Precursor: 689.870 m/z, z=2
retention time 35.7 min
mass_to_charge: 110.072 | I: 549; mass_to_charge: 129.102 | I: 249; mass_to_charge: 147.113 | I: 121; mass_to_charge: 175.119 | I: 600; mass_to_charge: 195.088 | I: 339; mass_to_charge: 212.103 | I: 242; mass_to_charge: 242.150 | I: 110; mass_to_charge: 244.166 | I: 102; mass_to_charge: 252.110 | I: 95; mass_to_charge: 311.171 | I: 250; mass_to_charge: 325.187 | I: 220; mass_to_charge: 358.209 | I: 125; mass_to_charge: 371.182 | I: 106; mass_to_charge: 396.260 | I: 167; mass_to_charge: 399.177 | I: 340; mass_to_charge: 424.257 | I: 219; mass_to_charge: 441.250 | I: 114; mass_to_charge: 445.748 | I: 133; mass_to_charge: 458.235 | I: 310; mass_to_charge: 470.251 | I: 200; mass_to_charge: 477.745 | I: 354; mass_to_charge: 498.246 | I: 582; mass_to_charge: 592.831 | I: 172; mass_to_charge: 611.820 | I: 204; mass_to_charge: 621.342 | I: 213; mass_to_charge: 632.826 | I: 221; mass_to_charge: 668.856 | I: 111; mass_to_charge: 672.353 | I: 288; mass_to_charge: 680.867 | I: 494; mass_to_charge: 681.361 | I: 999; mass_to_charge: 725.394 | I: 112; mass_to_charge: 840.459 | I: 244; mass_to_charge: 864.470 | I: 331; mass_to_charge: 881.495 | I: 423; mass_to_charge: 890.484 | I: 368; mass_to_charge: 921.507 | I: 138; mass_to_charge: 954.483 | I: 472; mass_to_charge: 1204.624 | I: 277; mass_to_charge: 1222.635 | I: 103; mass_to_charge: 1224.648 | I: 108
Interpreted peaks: 110.072 [H immonium] | 175.119 [y1] | 195.088 [b2] | 252.110 [b3] | 371.182 [a4] | 399.177 [b4] | 441.250 [y8++] | 458.235 [y4] | 470.251 [a5] | 498.246 [b5] | 592.831 [y11++] | 621.342 [y12++] | 680.867 [parent-H2O++] | 681.361 [parent-NH3++] | 864.470 [y8-NH3] | 881.495 [y8] | 921.507 [b9] | 1204.624 [b12] | 1224.648 [y12-NH3]
Best match: HGGFVPGIRPGER
Match probability: 0.99
PTMs: none
Molecular formula: C61H95N21O16
Cleavages seen: 7 of 12
Protein: Protein translocase subunit SecY (secY, A0ABX6EII0)
Location: 350-362
Observed mass: 1377.725 Da

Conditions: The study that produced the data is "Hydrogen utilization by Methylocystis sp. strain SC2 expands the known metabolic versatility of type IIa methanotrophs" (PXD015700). Organism of origin: Methylocystis hydrogenophila. The proteins underwent trypsin digestion. Recorded on Q Exactive.